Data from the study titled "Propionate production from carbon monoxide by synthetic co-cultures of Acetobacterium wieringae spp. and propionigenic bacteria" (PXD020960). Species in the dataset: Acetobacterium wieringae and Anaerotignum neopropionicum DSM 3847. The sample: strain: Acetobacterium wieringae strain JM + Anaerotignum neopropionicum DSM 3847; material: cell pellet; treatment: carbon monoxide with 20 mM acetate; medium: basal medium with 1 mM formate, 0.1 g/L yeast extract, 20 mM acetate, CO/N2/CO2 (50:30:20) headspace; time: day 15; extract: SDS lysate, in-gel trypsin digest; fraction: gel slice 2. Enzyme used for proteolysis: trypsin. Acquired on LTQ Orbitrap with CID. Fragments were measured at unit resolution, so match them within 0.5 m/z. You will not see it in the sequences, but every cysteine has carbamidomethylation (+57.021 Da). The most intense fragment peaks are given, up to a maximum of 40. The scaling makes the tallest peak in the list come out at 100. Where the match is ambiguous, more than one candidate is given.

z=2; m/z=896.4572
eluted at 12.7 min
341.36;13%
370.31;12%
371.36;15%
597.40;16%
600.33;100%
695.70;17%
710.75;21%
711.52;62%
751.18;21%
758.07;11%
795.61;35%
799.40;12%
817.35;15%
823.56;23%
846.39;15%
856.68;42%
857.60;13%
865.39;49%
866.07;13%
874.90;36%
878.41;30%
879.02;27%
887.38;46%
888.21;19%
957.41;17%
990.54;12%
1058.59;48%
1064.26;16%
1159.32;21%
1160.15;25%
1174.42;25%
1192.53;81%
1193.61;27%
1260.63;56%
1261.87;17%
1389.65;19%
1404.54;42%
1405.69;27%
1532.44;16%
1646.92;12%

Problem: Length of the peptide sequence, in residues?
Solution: 16 residues in total.

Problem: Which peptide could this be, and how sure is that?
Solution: TTAEETTTTKQPDQIK
Reliability: 99%

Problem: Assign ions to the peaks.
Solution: y5 (600.33) | y14++ (795.61) | b8-H2O (817.35) | b15++ (823.56) | y15++ (846.39) | parent-H2O++ (887.38) | y8 (957.41) | y9 (1058.59) | b11-H2O (1174.42) | b11 (1192.53) | b11 isotope (1193.61) | y11 (1260.63) | y12 (1389.65) | b13 (1404.54) | b13 isotope (1405.69)

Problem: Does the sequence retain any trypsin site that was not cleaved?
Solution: Missed after K10; count 1.

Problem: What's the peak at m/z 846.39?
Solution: The peak at m/z 846.39 comes from y15++, that is, the last 15 residues (TAEETTTTKQPDQIK), charge 2+.

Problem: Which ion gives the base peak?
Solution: Identity of m/z 600.33: y5 - the last 5 residues (PDQIK), charge 1+.

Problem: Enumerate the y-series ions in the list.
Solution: y5, y8, y9, y11, y12, y14 and y15.